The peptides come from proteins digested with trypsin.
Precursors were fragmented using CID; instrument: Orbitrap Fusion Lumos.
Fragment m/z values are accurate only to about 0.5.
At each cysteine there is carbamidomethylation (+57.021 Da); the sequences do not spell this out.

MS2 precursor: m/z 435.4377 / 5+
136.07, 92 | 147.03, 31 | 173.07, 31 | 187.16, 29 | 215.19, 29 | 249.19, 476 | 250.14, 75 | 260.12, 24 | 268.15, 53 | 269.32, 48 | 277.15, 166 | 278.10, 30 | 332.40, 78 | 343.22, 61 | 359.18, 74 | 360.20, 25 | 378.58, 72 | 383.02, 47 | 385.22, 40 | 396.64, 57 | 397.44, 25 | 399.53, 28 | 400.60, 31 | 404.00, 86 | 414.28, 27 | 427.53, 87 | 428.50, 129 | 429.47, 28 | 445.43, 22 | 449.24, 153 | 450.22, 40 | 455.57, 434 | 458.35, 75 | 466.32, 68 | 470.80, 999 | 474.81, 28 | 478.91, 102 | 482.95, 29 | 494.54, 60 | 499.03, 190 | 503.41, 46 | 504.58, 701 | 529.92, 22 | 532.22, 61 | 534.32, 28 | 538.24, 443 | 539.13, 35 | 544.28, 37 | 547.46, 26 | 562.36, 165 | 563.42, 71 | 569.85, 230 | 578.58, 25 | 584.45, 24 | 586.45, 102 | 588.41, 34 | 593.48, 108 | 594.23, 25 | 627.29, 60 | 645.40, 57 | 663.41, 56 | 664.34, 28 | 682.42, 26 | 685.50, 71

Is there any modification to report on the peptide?
No.

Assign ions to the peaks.
478.91: y9^2+, 455.57: y13^3+, 504.58: y14^3+ +F, 538.24: y15^3+ +T, 277.15: b2 +YI, 449.24: b4 +TA, 562.36: b5 +L, 663.41: b6 +T, 249.19: a2, 136.07: immonium Y, 450.22: b4 M+1, 563.42: b5 M+1, 664.34: b6 M+1

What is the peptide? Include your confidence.
YITALTFGNVHGAYKPGHVK - secure, 99%

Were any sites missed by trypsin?
Missed cleavages: none.

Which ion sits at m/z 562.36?
What appears at m/z 562.36 is b5, namely the first 5 residues (YITAL), charge 1+.

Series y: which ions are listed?
y9, y13, y14 and y15.